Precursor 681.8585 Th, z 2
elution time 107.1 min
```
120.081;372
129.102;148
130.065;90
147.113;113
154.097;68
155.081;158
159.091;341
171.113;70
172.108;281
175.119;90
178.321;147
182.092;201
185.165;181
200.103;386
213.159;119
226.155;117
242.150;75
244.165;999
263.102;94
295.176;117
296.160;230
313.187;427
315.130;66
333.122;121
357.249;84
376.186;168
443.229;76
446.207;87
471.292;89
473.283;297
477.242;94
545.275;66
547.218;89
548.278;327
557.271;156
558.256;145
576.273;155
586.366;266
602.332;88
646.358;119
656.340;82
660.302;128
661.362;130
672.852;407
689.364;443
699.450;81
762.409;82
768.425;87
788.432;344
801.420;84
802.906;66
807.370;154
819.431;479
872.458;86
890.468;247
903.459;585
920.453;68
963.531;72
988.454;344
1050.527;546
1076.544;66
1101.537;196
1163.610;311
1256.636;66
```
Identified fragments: 147.113 [y1 +K], 244.165 [y2 +P], 357.249 [y3 +I], 471.292 [y4 +N], 602.332 [y5 +M], 689.364 [y6 +S], 788.432 [y7 +V], 903.459 [y8 +D], 1050.527 [y9 +F], 1163.610 [y10 +L], 200.103 [b2 +QA], 313.187 [b3 +L], 129.102 [y1-18], 226.155 [y2-18], 182.092 [b2-18], 295.176 [b3-18], 296.160 [b3-17], 443.229 [b4-17], 557.271 [b5-18], 558.256 [b5-17], 656.340 [b6-18], 988.454 [b9-18], 1101.537 [b10-18], 172.108 [a2], 672.852 [parent-18(2+)], 263.102 [int(FD)], 333.122 [int(SMN)], 376.186 [int(LFD)], 446.207 [int(SMNI)], 120.081 [imm F]
Best match: QALFDVSMNIPK
Confidence: confident, 99%
Calculated monoisotopic mass: 1361.7013 Da; Error: +0.8 ppm; Intensity explained: 62%; Bond coverage: 10 of 11

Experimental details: Sample details: organism: Homo sapiens; method: Orbitrap Fusion Lumos, trypsin digest, EThcD. Digestion protease: trypsin. The method of fragmentation was HCD.